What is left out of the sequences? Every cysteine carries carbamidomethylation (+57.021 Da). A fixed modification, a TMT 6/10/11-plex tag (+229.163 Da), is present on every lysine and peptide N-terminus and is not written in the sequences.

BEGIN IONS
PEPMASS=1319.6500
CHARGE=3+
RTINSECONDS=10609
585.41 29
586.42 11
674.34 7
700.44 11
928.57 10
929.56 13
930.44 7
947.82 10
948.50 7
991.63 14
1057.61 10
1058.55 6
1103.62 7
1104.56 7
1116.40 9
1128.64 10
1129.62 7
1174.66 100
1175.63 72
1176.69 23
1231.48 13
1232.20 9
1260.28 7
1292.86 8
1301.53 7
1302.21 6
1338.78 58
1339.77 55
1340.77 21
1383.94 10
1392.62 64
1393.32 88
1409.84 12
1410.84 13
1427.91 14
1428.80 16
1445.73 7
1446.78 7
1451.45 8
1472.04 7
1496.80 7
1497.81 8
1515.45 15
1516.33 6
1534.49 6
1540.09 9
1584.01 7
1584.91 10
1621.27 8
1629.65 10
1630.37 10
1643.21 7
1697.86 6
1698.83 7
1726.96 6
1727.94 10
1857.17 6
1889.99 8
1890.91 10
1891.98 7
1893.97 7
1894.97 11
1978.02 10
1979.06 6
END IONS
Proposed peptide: AEPM[+15.9949]PSASSAPPASSLYSSPVNSSAPLAEDIDPELAR (prob. 90%)
PTMs: oxidation on M4
Theoretical neutral mass: 3955.9200 Da
Error: +2.1 ppm
Intensity explained: 64%
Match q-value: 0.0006
Source protein: Hepatocyte growth factor-regulated tyrosine kinase substrate (HGS, O14964)
Species: Homo sapiens
Observed mass: 3955.928 Da
Order not fixed by the main ion series: A1-M4, P5-A7, P11-L16, P20-V21, P26-L27, D30-I31, P33-R37
Fragment annotation: 585.41 (y(5)); 586.42 (y(5) iso1); 674.34 (b(4)); 700.44 (y(6)); 928.57 (y(8)); 929.56 (b(7)); 930.44 (b(7) iso1); 947.82 (y(18) 2+); 1057.61 (y(9)); 1058.55 (y(9) iso1); 1103.62 (b(9)); 1116.40 (y(21) 2+); 1128.64 (y(10)); 1129.62 (y(10) iso1); 1174.66 (b(10)); 1175.63 (b(10) iso1); 1231.48 (b(23) 2+); 1338.78 (y(12)); 1339.77 (y(12) iso1); 1392.62 (y(27) 2+); 1409.84 (y(13)); 1410.84 (y(13) iso1); 1427.91 (y(28) 2+); 1496.80 (y(14)); 1515.45 (b(29) 2+); 1584.01 (y(15)); 1584.91 (y(32)-H2O 2+); 1629.65 (b(31) 2+); 1697.86 (y(16)); 1726.96 (b(16)); 1889.99 (b(17)); 1890.91 (b(17) iso1); 1893.97 (y(18))

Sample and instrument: Species: Homo sapiens. The proteins had been digested by trypsin. The instrument was Orbitrap Fusion Lumos, and the fragmentation method was CID. MS2 resolution: low (0.5 m/z tolerance).